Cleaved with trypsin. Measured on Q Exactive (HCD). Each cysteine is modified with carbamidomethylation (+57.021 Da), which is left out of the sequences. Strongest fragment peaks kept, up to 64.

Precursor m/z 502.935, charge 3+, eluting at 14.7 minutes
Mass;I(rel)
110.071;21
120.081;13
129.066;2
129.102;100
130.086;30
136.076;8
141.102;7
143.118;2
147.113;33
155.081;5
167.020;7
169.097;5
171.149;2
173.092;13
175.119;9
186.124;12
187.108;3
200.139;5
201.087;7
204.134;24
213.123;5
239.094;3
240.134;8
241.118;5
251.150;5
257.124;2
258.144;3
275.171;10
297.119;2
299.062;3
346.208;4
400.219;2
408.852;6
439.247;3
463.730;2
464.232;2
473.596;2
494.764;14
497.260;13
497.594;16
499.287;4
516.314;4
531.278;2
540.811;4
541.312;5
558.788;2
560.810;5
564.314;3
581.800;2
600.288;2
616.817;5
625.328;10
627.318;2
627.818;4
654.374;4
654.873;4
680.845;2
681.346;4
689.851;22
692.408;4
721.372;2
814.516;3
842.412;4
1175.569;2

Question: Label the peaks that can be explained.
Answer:
  147.113 y1
  204.134 y2
  275.171 y3
  346.208 y4
  564.314 y6
  560.810 y11²⁺
  625.328 y12²⁺
  689.851 y13²⁺
  258.144 b2
  616.817 b11²⁺
  680.845 b13²⁺
  129.102 y1-H2O
  130.086 y1-NH3
  186.124 y2-H2O
  187.108 y2-NH3
  400.219 y5-NH3
  240.134 b2-H2O
  241.118 b2-NH3
  463.730 b8-NH3²⁺
  497.260 p-NH3³⁺
  120.081 immonium F
  464.232 b8-NH3²⁺ 13C
  497.594 p-NH3³⁺ 13C

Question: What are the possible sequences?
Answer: KEETVRAEFAAAGK, secure

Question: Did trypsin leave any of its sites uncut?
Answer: 2, located after K1 and R6.